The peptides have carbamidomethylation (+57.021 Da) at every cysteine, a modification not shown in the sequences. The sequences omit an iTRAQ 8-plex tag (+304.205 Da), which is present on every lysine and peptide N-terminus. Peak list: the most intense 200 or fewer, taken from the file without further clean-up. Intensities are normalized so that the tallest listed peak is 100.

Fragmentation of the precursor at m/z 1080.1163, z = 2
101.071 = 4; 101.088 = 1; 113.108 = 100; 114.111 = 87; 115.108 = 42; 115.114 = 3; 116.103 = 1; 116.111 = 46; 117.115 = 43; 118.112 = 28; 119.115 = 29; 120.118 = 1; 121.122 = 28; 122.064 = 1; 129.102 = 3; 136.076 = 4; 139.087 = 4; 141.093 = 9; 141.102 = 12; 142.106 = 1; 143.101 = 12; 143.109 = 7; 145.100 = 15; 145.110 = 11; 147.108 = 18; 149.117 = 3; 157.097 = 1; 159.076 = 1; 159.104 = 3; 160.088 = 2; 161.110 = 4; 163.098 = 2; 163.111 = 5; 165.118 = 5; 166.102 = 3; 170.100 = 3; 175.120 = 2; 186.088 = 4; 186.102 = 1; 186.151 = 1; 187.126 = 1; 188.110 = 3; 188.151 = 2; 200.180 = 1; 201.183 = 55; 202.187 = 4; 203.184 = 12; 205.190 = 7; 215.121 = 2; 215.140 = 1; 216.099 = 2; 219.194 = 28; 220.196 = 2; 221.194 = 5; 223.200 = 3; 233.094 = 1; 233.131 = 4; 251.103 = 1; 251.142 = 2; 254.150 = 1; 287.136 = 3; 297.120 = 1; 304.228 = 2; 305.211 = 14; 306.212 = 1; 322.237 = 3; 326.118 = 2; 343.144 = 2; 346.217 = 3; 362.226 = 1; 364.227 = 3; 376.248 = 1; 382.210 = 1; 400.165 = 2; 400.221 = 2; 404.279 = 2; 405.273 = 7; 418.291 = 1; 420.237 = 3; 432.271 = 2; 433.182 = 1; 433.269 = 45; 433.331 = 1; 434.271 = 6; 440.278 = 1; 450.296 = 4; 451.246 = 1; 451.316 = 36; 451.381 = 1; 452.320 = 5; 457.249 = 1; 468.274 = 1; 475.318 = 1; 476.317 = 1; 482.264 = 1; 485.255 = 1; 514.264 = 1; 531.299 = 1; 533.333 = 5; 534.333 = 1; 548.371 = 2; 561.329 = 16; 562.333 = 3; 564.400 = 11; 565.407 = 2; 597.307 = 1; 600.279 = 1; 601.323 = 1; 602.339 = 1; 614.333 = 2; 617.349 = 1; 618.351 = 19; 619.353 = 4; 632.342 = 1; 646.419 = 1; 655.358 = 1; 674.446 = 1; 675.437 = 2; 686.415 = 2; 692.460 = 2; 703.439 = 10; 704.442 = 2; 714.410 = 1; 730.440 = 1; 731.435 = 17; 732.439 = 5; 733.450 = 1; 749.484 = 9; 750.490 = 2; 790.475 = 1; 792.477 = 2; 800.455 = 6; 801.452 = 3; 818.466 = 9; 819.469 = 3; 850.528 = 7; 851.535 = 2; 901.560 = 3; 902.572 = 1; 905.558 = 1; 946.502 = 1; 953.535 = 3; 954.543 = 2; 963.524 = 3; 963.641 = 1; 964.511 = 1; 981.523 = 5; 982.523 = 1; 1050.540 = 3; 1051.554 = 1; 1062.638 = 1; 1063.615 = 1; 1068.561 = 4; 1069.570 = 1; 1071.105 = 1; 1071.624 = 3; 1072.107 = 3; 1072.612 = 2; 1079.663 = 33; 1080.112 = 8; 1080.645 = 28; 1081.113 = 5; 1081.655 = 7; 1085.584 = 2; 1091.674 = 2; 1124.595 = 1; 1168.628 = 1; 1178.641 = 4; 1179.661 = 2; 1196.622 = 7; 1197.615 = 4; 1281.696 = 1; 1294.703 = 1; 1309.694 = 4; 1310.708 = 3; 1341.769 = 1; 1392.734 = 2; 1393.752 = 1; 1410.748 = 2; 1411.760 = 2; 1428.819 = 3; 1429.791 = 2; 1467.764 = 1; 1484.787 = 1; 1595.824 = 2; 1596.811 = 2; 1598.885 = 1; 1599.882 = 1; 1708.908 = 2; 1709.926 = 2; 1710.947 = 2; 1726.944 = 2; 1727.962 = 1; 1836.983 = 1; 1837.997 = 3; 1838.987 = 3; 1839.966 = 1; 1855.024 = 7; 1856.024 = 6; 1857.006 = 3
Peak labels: [(101.071, "Q immonium"), (113.108, "tag reporter"), (114.111, "tag reporter"), (115.108, "tag reporter"), (115.114, "tag reporter"), (116.103, "tag reporter"), (116.111, "tag reporter"), (117.115, "tag reporter"), (118.112, "tag reporter"), (119.115, "tag reporter"), (120.118, "tag reporter"), (121.122, "tag reporter"), (136.076, "Y immonium"), (159.076, "TG internal"), (186.088, "QG internal"), (215.140, "LT internal"), (216.099, "SQ internal"), (233.094, "SY-H2O internal"), (251.103, "SY internal"), (287.136, "TGQ internal"), (305.211, "whole tag"), (306.212, "whole tag M+1"), (400.221, "QLTG internal"), (405.273, "a1"), (433.269, "b1"), (434.271, "b1 M+1"), (451.316, "y1"), (452.320, "y1 M+1"), (533.333, "a2"), (534.333, "a2 M+1"), (561.329, "b2"), (562.333, "b2 M+1"), (564.400, "y2"), (565.407, "y2 M+1"), (601.323, "b3-NH3"), (618.351, "b3"), (619.353, "b3 M+1"), (674.446, "y3-H2O"), (675.437, "y3-NH3"), (692.460, "y3"), (703.439, "a4"), (704.442, "a4 M+1"), (714.410, "b4-NH3"), (731.435, "b4"), (732.439, "b4 M+1"), (749.484, "y4"), (750.490, "y4 M+1"), (790.475, "a5"), (800.455, "b5-H2O"), (801.452, "b5-H2O M+1"), (818.466, "b5"), (819.469, "b5 M+1"), (850.528, "y5"), (851.535, "y5 M+1"), (953.535, "a6"), (954.543, "a6 M+1"), (963.524, "b6-H2O"), (964.511, "b6-NH3"), (981.523, "b6"), (982.523, "b6 M+1"), (1050.540, "b7-H2O"), (1068.561, "b7"), (1069.570, "b7 M+1"), (1071.105, "p-H2O²⁺"), (1080.112, "p²⁺"), (1091.674, "y7"), (1168.628, "a8"), (1196.622, "b8"), (1197.615, "b8 M+1"), (1309.694, "b9"), (1310.708, "b9 M+1"), (1341.769, "y9"), (1392.734, "b10-H2O"), (1410.748, "b10"), (1411.760, "b10 M+1"), (1467.764, "b11"), (1595.824, "b12"), (1598.885, "y12"), (1599.882, "y12 M+1"), (1708.908, "b13"), (1709.926, "y13-NH3"), (1726.944, "y13")]
Top hit: QQGISYSQLTGQLK (0.99)
Formula: C81[13C]14H159N25[15N]2O29
Monoisotopic mass: 2158.2207 Da
Precursor mass error: -1.2 ppm
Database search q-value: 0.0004
Protein's organism: Microcystis aeruginosa

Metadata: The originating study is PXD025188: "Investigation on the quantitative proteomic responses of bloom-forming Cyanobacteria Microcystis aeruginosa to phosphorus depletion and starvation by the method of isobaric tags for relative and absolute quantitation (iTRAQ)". The sample was sourced from Microcystis aeruginosa. Conditions of this sample: strain: FACHB-905; material: cells; medium: BG-11 with varied phosphorus; time: 7 days; mixed conditions: phosphorus 5.4 mg/L (2 replicates), 0.054 mg/L (3 replicates), 0 mg/L (3 replicates); fraction: SCX fraction 5. Proteins were digested with trypsin. Fragmentation by HCD; spectra measured on Q Exactive HF.